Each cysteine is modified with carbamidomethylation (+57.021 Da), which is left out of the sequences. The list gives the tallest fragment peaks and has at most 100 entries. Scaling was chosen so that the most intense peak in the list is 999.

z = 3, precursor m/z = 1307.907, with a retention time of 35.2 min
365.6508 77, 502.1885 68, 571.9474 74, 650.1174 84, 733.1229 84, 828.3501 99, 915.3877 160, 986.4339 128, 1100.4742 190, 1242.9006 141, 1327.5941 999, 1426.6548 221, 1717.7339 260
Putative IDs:
* NFYEEAEETYQAVSSNQDVGSFVGGINASGGFSSDMK (60%)
Marked peaks:
y14	1327.59
y15	1426.65
y11	1100.47
y9	915.39
y10	986.43
y8	828.35

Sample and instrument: The sample originates from Arabidopsis thaliana. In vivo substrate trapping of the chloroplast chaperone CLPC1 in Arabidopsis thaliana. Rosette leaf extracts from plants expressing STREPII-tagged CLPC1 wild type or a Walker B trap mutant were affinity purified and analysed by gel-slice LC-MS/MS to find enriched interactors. Experimental condition: material: rosette leaf, StrepTactin affinity eluate. Digestion protease: trypsin. Analysis was carried out on Q Exactive.